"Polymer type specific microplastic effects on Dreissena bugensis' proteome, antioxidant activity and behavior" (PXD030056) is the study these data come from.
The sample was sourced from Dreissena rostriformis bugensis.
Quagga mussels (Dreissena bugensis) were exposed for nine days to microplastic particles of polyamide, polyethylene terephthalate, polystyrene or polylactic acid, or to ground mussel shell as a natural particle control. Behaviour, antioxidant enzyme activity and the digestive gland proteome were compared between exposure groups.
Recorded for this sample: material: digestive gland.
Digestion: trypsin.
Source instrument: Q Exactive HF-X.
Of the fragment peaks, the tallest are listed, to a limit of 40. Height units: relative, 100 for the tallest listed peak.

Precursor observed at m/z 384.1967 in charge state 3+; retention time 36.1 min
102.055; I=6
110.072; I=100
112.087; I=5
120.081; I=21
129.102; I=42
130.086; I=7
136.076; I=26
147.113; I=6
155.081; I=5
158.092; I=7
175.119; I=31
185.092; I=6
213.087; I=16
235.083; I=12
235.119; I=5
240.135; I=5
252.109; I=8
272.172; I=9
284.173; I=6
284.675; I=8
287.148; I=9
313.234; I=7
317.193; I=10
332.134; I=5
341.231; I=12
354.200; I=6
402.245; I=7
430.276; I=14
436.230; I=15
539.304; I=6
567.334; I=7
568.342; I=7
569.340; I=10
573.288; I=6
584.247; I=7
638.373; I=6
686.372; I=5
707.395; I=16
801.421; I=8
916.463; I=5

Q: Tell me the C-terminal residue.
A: Arginine, symbol R.

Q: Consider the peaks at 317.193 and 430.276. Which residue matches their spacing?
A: The gap equals 113.083 and corresponds to leucine or isoleucine (L/I), which has a residue mass of 113.084.

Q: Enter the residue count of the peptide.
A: Peptide length = 10 residues.

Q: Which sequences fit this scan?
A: HPDYAHLAAR
P(correct): 0.99
Other contenders: nothing close

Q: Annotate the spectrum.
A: 175.119 (y1 +R), 317.193 (y3 +AA), 430.276 (y4 +L), 567.334 (y5 +H), 284.173 (y5²⁺), 638.373 (y6 +A), 916.463 (y8 +DY), 235.119 (b2 +HP), 584.247 (b5 +DYA), 158.092 (y1-NH3), 332.134 (b3-H2O), 185.092 (int. PD-CO), 213.087 (int. PD), 110.072 (imm(H)), 112.087 (imm(R-NH3)), 136.076 (imm(Y))